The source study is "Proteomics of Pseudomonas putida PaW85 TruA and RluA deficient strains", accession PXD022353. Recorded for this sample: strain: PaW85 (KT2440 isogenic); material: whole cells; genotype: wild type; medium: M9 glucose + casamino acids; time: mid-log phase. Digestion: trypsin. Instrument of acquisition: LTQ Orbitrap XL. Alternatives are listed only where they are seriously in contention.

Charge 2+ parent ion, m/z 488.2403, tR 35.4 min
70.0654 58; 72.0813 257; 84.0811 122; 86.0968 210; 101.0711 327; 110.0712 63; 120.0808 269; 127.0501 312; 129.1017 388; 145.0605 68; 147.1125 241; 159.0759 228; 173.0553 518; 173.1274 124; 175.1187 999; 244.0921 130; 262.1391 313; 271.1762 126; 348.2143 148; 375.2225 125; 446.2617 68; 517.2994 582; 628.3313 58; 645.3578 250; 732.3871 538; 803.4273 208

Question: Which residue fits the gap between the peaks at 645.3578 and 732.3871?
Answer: That is a gap of 87.0293, so it matches serine (S) (residue mass 87.0320).

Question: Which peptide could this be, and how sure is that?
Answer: GDASQAALDK [99%]

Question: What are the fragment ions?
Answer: 147.1125 is y1 | 262.1391 is y2 | 375.2225 is y3 | 446.2617 is y4 | 517.2994 is y5 | 645.3578 is y6 | 732.3871 is y7 | 803.4273 is y8 | 173.0553 is b2 | 244.0921 is b3 | 129.1017 is y1-H2O | 628.3313 is y6-NH3 | 145.0605 is a2 | 159.0759 is internal-AS | 84.0811 is K-NH3 immonium | 86.0968 is L/I immonium | 101.0711 is Q immonium

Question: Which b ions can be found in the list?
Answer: b2 and b3.